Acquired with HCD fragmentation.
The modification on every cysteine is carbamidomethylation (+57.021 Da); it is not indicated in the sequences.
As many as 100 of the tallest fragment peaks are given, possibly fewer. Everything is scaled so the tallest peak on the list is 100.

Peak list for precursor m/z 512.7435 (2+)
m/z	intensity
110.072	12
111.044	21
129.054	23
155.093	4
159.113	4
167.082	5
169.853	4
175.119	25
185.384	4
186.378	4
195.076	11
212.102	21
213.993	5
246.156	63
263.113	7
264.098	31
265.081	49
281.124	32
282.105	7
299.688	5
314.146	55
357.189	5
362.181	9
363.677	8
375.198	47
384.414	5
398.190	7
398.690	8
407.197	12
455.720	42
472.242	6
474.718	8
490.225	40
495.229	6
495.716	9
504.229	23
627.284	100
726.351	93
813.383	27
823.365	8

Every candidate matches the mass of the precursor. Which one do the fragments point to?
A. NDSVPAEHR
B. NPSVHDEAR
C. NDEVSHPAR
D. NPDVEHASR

Answer: B

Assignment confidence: 0.99
Identified fragments: 175.119: y1; 246.156: y2; 375.198: y3; 490.225: y4; 627.284: y5; 314.146: y5(2+); 726.351: y6; 363.677: y6(2+); 813.383: y7; 407.197: y7(2+); 455.720: y8(2+); 212.102: b2; 357.189: y3-H2O; 398.190: y7-H2O(2+); 195.076: b2-NH3; 281.124: b3-H2O; 282.105: b3-NH3; 504.229: precursor-NH3(2+); 110.072: Imm-H